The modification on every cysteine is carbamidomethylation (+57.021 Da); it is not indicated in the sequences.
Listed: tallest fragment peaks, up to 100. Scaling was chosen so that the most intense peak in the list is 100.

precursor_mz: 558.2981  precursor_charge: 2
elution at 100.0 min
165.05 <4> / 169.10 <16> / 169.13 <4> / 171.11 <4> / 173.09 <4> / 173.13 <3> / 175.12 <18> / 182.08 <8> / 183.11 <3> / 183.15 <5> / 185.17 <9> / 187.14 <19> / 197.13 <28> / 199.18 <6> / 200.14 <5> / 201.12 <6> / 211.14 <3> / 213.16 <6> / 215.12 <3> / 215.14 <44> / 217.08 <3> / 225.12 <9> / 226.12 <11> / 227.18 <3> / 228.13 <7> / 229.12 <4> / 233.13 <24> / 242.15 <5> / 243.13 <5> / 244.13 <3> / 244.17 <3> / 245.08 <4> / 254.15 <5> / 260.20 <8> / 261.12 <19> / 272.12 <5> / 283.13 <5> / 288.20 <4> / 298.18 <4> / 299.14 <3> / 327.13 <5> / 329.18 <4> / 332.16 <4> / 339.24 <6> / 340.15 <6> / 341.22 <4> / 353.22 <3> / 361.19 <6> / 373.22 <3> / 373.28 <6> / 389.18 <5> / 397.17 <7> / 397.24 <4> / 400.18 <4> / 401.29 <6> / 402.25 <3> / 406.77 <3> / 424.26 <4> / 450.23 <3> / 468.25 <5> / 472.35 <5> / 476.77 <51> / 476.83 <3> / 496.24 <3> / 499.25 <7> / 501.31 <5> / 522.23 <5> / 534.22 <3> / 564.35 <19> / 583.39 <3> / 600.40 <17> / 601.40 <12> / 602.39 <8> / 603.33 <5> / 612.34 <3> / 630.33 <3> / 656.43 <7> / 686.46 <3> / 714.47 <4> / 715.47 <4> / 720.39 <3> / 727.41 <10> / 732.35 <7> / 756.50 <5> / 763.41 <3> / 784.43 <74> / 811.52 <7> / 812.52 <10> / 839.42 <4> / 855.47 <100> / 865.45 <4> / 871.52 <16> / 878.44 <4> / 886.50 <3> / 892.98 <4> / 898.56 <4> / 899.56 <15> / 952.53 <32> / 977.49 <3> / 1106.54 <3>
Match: YPAGYYILR
Chance of being right: 0.99
Also possible: n/a
PTMs: none; Elemental formula: C55H78N12O13; Calculated monoisotopic mass: 1114.5811 Da; Precursor mass error: +0.5 ppm; Bond coverage: 8 of 8; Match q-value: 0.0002; Source protein: NADH-quinone oxidoreductase subunit F (nuoF, O66841); Cleavage: one end was not made by the enzyme; Residues whose order the peaks leave open: none
Fragment assignments:
855.47 y7
784.43 y6
476.77 y8(2+)
952.53 y8
233.13 a2
261.12 b2
564.35 y4
175.12 y1
169.10 int. PA
226.12 int. PAG
727.41 y5
361.19 a4
199.18 int. IL-CO
401.29 y3
389.18 b4
288.20 y2
332.16 b3
227.18 int. IL

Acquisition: The origin of the sample is Aquifex aeolicus. Sample details: strain: VF5; material: cells; medium: SME mineral medium with thiosulfate under H2/CO2; time: late exponential phase; extract: total protein extract (5% SDS), S-Trap digestion. The proteins had been digested by trypsin. Fragmentation was carried out by HCD, with Q Exactive as the instrument.